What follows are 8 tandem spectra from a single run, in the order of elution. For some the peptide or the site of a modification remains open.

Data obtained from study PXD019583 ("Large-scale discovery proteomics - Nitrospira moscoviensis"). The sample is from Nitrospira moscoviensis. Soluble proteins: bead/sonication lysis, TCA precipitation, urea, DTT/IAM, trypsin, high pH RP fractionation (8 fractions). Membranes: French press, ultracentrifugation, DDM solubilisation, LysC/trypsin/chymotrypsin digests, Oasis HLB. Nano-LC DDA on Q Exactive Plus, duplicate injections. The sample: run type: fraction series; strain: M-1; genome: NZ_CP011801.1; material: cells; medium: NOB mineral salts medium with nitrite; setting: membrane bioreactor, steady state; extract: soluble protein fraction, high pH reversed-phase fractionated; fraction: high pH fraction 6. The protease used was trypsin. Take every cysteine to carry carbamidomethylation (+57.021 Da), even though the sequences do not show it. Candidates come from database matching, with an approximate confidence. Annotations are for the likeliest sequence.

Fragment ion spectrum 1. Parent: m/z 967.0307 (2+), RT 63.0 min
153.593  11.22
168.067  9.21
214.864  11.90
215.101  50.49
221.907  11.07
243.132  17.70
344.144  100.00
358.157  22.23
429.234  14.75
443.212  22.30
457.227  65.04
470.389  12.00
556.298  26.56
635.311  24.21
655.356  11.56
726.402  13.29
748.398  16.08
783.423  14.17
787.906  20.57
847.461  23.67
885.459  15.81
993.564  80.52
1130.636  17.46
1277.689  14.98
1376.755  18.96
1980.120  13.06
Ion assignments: 726.402 = y6+, 783.423 = y7+, 993.564 = y9+, 1130.636 = y10+, 1277.689 = y11+, 1376.755 = y12+, 215.101 = b2+, 344.144 = b3+, 457.227 = b4+, 556.298 = b5+, 655.356 = b6+, 243.132 = internal-EI, 358.157 = internal-DEI, 635.311 = internal-PLGTEH
Leading candidate: VDEIVVFHPLGTEHLVK as its M+1 isotope
Conf.: firm, 99%
Other possibilities: none found

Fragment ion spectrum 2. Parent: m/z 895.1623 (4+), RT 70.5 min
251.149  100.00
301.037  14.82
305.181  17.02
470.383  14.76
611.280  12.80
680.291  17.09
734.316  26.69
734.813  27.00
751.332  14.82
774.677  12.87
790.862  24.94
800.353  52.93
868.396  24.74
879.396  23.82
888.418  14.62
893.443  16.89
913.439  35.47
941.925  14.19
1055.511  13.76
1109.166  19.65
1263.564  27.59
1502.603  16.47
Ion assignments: 305.181 = y3+, 879.396 = y9+, 751.332 = y14++, 868.396 = y16++, 941.925 = y17++, 1263.564 = y24++, 1109.166 = y31+++, 251.149 = b2+, 800.353 = b7+, 913.439 = b8+, 611.280 = b12++, 734.316 = b14++, 790.862 = b15++, 734.813 = b14++ isotope
Leading candidate: HLGETFDIHGGGMDLIFPHHENEIAQSCGATGK as its M+2 isotope
Conf.: good, 90%
Other possibilities: none found

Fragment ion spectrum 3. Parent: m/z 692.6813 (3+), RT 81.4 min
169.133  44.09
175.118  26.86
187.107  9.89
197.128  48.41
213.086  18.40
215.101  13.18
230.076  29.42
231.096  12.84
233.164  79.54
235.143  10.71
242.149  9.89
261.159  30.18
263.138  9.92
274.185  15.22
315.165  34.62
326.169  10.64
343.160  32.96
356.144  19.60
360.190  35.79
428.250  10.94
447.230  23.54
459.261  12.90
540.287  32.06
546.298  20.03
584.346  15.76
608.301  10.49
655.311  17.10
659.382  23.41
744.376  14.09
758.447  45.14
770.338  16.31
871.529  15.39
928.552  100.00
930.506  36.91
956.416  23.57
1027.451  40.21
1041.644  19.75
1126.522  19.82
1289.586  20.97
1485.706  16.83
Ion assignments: 175.118 = y1+, 274.185 = y2+, 540.287 = y4+, 655.311 = y5+, 770.338 = y6+, 956.416 = y7+, 1027.451 = y8+, 1126.522 = y9+, 1289.586 = y10+, 1485.706 = y12+, 261.159 = b2+, 233.164 = a2+, 360.190 = internal-PVY, 459.261 = internal-VPVY
Leading candidate: FLETVPVYVAWDDHEVR as its M+1 isotope
Conf.: firm, 99%
Other possibilities: none found

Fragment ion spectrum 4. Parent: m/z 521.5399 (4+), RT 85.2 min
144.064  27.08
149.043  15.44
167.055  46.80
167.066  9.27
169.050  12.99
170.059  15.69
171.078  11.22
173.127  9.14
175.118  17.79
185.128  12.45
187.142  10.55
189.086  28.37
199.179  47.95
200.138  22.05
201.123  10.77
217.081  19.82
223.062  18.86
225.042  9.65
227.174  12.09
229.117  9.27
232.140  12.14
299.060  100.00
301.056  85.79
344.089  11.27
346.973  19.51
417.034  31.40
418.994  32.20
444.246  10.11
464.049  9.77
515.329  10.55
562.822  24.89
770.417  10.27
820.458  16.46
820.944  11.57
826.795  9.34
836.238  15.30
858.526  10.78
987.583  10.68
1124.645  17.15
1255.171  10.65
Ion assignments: 858.526 = y7+, 987.583 = y8+, 1124.645 = y9+, 562.822 = y9++, 820.458 = y14++, 227.174 = b2+, 199.179 = a2+
Leading candidate: IIDTSDLTVHELRDLLTK as its M+1 isotope
Conf.: good, 90%
Other possibilities: none found

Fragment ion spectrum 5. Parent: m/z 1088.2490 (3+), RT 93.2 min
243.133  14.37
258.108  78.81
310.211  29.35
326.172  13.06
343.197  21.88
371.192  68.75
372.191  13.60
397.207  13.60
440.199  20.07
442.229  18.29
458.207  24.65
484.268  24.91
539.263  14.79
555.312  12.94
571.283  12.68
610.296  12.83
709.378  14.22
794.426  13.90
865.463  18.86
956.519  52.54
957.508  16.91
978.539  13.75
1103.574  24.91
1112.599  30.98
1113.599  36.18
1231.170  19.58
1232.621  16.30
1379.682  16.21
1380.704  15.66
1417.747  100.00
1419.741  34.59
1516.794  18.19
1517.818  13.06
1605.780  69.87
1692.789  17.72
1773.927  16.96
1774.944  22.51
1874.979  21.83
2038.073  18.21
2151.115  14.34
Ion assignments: 794.426 = y7+, 865.463 = y8+, 978.539 = y9+, 1417.747 = y13+, 709.378 = y13++, 1516.794 = y14+, 1773.927 = y17+, 1874.979 = y18+, 2038.073 = y19+, 2151.115 = y20+, 258.108 = b3+, 371.192 = b4+, 484.268 = b5+, 555.312 = b6+, 1380.704 = y26-H2O++, 343.197 = a4+, 243.133 = internal-EL, 310.211 = internal-PIV, 458.207 = internal-SCPI, 1774.944 = y17+ isotope
Leading candidate: GAELIASCPIVLYTGSLVPNEVIAHARPDAK as its M+1 isotope
Conf.: good, 90%
Other possibilities: none found

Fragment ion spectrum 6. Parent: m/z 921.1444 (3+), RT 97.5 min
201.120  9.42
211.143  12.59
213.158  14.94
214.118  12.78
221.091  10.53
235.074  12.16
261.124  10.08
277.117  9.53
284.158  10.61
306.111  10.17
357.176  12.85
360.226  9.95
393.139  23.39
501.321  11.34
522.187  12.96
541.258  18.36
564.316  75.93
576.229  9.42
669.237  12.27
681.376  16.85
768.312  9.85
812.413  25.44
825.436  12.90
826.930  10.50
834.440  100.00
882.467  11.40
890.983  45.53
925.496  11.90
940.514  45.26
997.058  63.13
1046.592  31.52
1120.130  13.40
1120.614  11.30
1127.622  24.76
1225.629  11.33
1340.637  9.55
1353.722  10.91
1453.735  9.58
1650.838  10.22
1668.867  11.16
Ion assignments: 501.321 = y4+, 1127.622 = y11+, 564.316 = y11++, 834.440 = y17++, 890.983 = y18++, 940.514 = y19++, 997.058 = y20++, 1046.592 = y21++, 1120.130 = y22++, 221.091 = b2+, 393.139 = b4+, 522.187 = b5+, 768.312 = b7+, 1225.629 = y12-NH3+, 1650.838 = y17-NH3+, 825.436 = y17-H2O++, 882.467 = y18-NH3++, 211.143 = internal-LP, 213.158 = internal-VI, 277.117 = internal-EF, 357.176 = internal-IDGA, 360.226 = internal-FVI, 541.258 = internal-PGTGID
Leading candidate: YGGDEFVIVLPGTGIDGAAQVAEGLRR as its M+1 isotope
Conf.: good, 90%
Other possibilities: none found

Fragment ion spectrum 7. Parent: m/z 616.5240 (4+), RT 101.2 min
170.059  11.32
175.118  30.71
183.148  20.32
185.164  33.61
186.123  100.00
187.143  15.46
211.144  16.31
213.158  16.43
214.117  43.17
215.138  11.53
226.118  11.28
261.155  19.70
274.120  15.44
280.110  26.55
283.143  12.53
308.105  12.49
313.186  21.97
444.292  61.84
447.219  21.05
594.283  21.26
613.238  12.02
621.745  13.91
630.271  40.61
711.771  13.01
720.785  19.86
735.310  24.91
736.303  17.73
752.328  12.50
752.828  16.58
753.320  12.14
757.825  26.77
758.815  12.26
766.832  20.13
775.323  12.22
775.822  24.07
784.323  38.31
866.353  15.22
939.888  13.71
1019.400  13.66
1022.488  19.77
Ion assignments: 261.155 = y2+, 447.219 = y4+, 735.310 = y6+, 784.323 = y13++, 1019.400 = y16++, 214.117 = b2+, 313.186 = b3+, 775.323 = y13-H2O++, 775.822 = y13-NH3++, 186.123 = a2+
Leading candidate: NVVLCFYPLDWSPVCQGENK with a potassium ion in place of a proton (+37.956 Da); the site is not settled
Conf.: tentative, 40%
Other possibilities: none found

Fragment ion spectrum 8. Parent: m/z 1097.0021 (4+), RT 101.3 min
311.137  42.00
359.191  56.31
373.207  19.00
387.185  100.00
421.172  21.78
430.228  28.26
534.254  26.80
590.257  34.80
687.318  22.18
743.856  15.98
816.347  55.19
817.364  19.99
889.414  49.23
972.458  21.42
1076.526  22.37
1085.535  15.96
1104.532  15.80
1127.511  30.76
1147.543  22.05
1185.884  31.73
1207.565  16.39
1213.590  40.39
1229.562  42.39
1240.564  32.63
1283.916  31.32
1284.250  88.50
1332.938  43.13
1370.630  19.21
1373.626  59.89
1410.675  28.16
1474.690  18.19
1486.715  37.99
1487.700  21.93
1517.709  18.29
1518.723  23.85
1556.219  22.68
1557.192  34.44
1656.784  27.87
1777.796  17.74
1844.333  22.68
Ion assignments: 373.207 = y3+, 430.228 = y4+, 590.257 = y5+, 816.347 = y7+, 972.458 = y8+, 1085.535 = y9+, 1213.590 = y11+, 1373.626 = y12+, 687.318 = y12++, 1486.715 = y13+, 743.856 = y13++, 889.414 = y15++, 1127.511 = y19++, 1240.564 = y21++, 1410.675 = y24++, 1474.690 = y25++, 1556.219 = y26++, 1104.532 = y28+++, 1147.543 = y29+++, 1185.884 = y30+++, 1229.562 = y31+++, 1283.916 = y32+++, 1332.938 = y33+++, 1370.630 = y34+++, 387.185 = b4+, 534.254 = b5+, 359.191 = a4+, 311.137 = internal-FY, 1284.250 = y32+++ isotope
Leading candidate: DSAIFYMDESLYQLARPEPYTDYQLCGALRPECGPEK as its M+2 isotope
Conf.: good, 95%
Other possibilities: none found